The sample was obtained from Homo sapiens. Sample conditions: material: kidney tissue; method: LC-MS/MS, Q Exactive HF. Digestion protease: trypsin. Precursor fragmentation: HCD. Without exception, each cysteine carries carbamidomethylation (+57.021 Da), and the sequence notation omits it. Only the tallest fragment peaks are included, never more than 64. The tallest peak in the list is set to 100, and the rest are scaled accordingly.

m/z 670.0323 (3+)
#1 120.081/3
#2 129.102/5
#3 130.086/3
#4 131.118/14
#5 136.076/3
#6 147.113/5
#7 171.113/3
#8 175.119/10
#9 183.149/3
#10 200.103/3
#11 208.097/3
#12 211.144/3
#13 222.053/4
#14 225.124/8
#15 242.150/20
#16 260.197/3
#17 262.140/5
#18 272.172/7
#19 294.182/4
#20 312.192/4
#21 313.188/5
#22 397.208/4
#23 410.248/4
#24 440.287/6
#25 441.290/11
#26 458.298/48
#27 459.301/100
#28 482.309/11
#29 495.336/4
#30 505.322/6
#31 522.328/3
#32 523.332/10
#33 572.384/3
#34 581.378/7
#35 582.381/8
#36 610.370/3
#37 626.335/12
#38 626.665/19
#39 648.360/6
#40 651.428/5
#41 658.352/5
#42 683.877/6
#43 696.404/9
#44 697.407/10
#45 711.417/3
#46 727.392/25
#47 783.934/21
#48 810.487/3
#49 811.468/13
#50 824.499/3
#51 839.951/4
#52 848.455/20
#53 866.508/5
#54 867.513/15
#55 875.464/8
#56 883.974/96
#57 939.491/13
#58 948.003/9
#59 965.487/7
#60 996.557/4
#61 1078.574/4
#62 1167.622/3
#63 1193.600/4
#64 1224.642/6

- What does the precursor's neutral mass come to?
  That works out to 2007.075 Da: (m/z − 1.00728) × 3.

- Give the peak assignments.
  y1 +R at 175.119, y10^2 at 648.360, y11^2 +A at 683.877, y12^2 +S at 727.392, y13^2 +I at 783.934, y14^2 +E at 848.455, y15^2 +A at 883.974, y16^2 +Q at 948.003, b2 +IQ at 242.150, b3 +A at 313.188, y15-NH3^2 at 875.464, y16-NH3^2 at 939.491, b2-NH3 at 225.124

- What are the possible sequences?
  * IQAEISAHELTLEELRR (99%)

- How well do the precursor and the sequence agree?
  The calculated value is m/z 670.0322, and the resulting error is +0.1 ppm.

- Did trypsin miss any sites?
  Yes, 1: after R16.